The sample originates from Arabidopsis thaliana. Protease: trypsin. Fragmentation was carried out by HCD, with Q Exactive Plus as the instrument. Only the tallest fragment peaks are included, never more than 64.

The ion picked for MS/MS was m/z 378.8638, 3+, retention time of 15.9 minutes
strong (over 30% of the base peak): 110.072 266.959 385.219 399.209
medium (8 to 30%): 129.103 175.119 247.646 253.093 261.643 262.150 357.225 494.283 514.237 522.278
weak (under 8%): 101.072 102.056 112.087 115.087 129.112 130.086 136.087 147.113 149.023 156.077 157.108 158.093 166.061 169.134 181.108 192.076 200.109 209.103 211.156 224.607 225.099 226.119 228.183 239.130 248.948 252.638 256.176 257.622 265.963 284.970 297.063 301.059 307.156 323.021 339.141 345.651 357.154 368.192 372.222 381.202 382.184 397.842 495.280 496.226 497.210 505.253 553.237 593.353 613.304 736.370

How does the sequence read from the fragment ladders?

The precursor m/z of 378.8638 at charge 3+ translates to a neutral mass of 1133.570 Da.

y fragments, read from the C-terminus, starting with one water and one proton (19.018):
y1 175.119: +156.101 = R
y2 262.150: +87.031 = S
y3 399.209: +137.059 = H
y4 514.237: +115.028 = D
y5 613.304: +99.067 = V
The gap from the last y ion to the whole peptide (MH+) is 521.27, which corresponds to a stretch that the mass alone does not identify

Stepping through the b ions from the N-terminus, beginning from a proton (1.007):
b2 256.176: +255.169 = a gap that fits R + V (order open)
b3 385.219: +129.043 = E
b4 522.278: +137.059 = H
b6 736.370: +214.092 = a gap that fits D + V (order open)
Going from the last b ion to the whole peptide (MH+ minus water): 380.20 = a stretch that the mass alone does not identify

Reading, N- to C-terminus: <gap 255.169>EHVDHSR (unresolved stretches are given as masses).

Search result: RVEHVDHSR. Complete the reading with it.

RV weighs 255.170, for the gap of 255.169.
Whole peptide: calculated 1133.569 Da, measured 1133.570.

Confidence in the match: 99%
Annotation:
E immonium 102.056
H immonium 110.072
R-NH3 immonium 112.087
a1 129.112
y1-H2O 157.108
y1-NH3 158.093
y1 175.119
y3++ 200.109
internal HS 225.099
a2 228.183
b4-H2O++ 252.638
internal DH 253.093
b2 256.176
y4++ 257.622
b4++ 261.643
y2 262.150
y5++ 307.156
a3 357.225
b3-NH3 368.192
y3-H2O 381.202
y3-NH3 382.184
b3 385.219
y3 399.209
a4 494.283
y4-H2O 496.226
y4-NH3 497.210
b4-NH3 505.253
y4 514.237
b4 522.278
y5 613.304
b6 736.370